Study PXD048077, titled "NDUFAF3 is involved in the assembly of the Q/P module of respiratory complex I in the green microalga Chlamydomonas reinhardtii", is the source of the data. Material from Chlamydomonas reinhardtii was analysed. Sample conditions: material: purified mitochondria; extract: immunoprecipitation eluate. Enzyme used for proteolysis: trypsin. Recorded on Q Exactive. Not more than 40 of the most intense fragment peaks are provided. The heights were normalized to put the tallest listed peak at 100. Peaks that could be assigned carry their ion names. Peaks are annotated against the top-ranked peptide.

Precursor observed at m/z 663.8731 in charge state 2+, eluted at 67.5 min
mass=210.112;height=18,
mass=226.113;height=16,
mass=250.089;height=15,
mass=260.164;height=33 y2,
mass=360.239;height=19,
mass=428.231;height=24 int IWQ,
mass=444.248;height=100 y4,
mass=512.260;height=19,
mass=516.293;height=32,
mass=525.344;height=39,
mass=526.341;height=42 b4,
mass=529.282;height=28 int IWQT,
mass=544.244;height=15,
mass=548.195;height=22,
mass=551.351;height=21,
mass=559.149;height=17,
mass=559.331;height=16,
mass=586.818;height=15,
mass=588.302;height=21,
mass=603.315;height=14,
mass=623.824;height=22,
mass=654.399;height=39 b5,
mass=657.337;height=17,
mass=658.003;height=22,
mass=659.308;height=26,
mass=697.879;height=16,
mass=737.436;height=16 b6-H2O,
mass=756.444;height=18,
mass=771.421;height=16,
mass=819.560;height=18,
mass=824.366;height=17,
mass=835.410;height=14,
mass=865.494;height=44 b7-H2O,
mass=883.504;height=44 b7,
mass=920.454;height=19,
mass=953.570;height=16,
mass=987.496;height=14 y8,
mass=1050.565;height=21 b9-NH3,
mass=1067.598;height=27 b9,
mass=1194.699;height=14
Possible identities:
#1 LLIWQTQPSLQ 0.99
Molecular formula: C62H99N15O17
Precursor error: -2.0 ppm
Intensity explained: 45%
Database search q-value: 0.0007
Protein match: Uncharacterized protein (CHLRE_17g721300v5, A8J6F2)
Species: Chlamydomonas reinhardtii
Order not shown by the fragments: T6-Q7, P8-S9, L10-Q11